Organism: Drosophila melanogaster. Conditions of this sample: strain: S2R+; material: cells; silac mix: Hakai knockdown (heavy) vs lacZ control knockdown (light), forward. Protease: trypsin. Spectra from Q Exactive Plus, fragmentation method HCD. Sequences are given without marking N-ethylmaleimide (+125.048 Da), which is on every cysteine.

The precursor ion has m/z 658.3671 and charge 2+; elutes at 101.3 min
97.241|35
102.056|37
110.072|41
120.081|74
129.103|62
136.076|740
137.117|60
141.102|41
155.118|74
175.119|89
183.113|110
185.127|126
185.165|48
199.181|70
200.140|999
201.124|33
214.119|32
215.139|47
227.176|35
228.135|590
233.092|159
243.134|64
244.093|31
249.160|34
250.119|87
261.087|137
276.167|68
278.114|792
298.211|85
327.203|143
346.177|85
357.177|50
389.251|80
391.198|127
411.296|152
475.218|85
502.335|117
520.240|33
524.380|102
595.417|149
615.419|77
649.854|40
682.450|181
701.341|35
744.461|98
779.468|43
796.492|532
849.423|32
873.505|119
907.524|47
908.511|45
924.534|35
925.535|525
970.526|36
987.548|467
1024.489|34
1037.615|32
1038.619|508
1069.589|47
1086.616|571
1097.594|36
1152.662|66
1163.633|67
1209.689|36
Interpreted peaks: [(185.127, "y1"), (298.211, "y2"), (411.296, "y3"), (524.380, "y4"), (595.417, "y5"), (682.450, "y6"), (796.492, "y7"), (925.535, "y8"), (1038.619, "y9"), (1152.662, "y10"), (278.114, "b2"), (391.198, "b3"), (520.240, "b4"), (779.468, "y7-NH3"), (907.524, "y8-H2O"), (908.511, "y8-NH3"), (261.087, "b2-NH3"), (250.119, "a2"), (649.854, "p-NH3 2+"), (199.181, "internal IL-CO"), (200.140, "internal NL-CO"), (215.139, "internal LE-CO"), (227.176, "internal IL"), (228.135, "internal NL"), (243.134, "internal LE"), (244.093, "internal EN"), (357.177, "internal NLE"), (102.056, "immonium E"), (136.076, "immonium Y")]
Ranked matches:
#1 YNLENSAILLR[+10.0083]: 99%
Modifications: a heavy SILAC label on R11 | Elemental formula: C52[13C]6H96N12[15N]4O18 | Calculated mass: 1314.7171 Da | Mass error: +1.9 ppm | Explained intensity: 67% | Bond coverage: 10 of 10